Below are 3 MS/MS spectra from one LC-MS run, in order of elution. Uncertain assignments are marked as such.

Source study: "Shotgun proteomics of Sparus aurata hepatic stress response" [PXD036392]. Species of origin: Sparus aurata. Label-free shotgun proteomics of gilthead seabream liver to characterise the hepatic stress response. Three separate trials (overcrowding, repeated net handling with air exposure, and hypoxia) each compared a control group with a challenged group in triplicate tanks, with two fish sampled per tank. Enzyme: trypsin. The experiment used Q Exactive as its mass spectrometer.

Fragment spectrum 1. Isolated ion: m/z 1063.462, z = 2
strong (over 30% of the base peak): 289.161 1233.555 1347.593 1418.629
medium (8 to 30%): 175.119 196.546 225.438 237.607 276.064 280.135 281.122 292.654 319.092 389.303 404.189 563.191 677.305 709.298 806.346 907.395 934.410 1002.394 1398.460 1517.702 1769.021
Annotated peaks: 175.12 = y1 +R; 289.16 = y2 +N; 404.19 = y3 +D; 677.31 = y5 +C[Carbamidomethyl]I; 806.35 = y6 +E; 907.40 = y7 +T; 1233.56 = y10 +PTQ; 1347.59 = y11 +N; 1418.63 = y12 +A; 1517.70 = y13 +V; 276.06 = b2 +C[Carbamidomethyl]D
Proposed peptide: C[Carbamidomethyl]DQGFVANPTQTEC[Carbamidomethyl]IDNR isolated at M+1 0.99
Modified residues: carbamidomethylation on C1 and carbamidomethylation on C14; Intensity explained: 70%

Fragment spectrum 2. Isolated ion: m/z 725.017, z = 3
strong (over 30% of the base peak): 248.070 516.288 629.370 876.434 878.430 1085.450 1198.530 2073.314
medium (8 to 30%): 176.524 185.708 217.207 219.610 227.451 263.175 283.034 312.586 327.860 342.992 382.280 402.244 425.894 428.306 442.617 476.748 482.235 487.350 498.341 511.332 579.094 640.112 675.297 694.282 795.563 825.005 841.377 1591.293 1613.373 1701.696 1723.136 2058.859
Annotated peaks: 402.24 = y3 +VRQ; 516.29 = y4 +N; 629.37 = y5 +L; 876.43 = y7 +SC[Carbamidomethyl]; 841.38 = b8; 1085.45 = b10 +ED; 1198.53 = b11 +L
Proposed peptide: ASSFPHDVEDLVSC[Carbamidomethyl]LNVRQ 0.90
Modified residues: carbamidomethylation on C14; Intensity explained: 31%; Termini: one end was not made by the enzyme

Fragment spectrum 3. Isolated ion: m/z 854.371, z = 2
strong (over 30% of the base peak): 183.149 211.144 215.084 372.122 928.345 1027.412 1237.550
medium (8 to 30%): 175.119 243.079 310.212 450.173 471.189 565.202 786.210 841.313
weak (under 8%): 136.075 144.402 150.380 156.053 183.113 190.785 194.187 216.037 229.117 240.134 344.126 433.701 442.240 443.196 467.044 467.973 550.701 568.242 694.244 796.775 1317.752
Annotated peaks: 175.12 = y1 +R; 450.17 = y3 +C[Carbamidomethyl]D; 565.20 = y4 +D; 694.24 = y5 +E; 841.31 = y6 +F; 928.35 = y7 +S; 1027.41 = y8 +V; 1237.55 = y10 +PI; 243.08 = b2 +C[Pyro-carbamidomethyl]V; 372.12 = b3 +E; 471.19 = b4 +V; 568.24 = b5 +P; 215.08 = a2; 344.13 = a3; 443.20 = a4; 183.15 = int(PI-CO); 211.14 = int(PI); 229.12 = int(VE); 310.21 = int(VPI)
Proposed peptide: C[Pyro-carbamidomethyl]VEVPIVSFEDC[Carbamidomethyl]DR 0.75; alternatively something unlisted 0.25